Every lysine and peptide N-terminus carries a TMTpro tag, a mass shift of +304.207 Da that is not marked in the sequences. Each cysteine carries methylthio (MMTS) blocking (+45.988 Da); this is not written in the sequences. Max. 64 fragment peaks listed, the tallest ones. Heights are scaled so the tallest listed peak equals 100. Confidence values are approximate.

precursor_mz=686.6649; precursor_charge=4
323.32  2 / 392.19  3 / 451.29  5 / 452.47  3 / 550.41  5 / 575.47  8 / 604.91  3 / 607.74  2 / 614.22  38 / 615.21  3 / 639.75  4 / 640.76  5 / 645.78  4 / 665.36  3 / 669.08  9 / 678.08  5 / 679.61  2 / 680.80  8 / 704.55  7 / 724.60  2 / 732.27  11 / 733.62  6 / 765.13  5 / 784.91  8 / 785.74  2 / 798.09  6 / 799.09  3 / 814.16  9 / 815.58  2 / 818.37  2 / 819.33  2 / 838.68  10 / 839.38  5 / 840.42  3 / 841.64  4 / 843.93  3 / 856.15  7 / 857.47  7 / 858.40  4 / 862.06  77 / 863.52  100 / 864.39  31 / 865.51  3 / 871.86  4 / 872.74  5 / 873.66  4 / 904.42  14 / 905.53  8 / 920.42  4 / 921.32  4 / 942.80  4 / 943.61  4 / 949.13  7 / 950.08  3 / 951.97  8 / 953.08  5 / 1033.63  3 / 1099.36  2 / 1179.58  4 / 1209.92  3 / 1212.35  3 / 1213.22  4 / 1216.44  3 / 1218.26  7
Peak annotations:
451.29: y1 +K
550.41: y2 +V
904.42: y5 +PQE
669.08: y6++ +K
733.62: y7++ +E
798.09: y8++ +E
862.06: y9++ +E
784.91: y12+++ +PVK
392.19: b1 +S
704.55: b7++
614.22: b8+++ +K
732.27: b11+++ +PQE
905.53: y5 M+1
Ranking: {"SPVKEEEKPQEVK": 0.99}
Precursor error: +1.1 ppm; Share of listed intensity explained: 37%; Backbone bonds with an ion: 8 of 12; From protein: Neurofilament heavy polypeptide (NEFH, P12036); Protein positions: 822-834; Neutral mass: 2742.630 Da; Order not fixed by the main ion series: P2-K4, P9-E11

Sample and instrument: The sample analysed here came from Homo sapiens. Experimental condition: strain: neuroblastoma cell line expressing inducible ALK-BirA*; material: cells; extract: streptavidin pull-down of biotinylated proteins. enzyme=trypsin. MS/MS on Orbitrap Fusion Lumos, fragmentation by CID. The fragment scans are low resolution (about ±0.5 m/z).